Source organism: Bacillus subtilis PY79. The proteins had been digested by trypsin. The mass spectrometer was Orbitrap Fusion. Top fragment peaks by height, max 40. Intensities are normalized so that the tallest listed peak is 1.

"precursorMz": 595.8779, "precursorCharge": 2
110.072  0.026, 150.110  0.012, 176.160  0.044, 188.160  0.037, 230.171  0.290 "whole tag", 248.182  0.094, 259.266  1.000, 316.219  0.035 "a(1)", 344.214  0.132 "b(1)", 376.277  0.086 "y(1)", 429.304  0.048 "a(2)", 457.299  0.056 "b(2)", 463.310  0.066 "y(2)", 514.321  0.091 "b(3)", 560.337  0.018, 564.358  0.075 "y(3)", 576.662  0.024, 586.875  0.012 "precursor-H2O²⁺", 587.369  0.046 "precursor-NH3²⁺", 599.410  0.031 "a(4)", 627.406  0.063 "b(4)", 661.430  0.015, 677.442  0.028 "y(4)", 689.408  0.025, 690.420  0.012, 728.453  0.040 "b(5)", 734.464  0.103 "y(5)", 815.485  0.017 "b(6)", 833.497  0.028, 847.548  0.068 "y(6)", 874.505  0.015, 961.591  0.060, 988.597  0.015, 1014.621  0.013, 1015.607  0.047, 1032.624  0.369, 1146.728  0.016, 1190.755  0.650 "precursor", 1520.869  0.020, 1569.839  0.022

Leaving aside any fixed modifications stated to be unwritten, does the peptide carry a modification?
Yes. On the peptide: a TMT 6/10/11-plex tag on the N-terminus and a TMT 6/10/11-plex tag on K7.

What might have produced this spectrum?
[TMT6plex]-NLGLTSK[TMT6plex]
Certainty: 0.99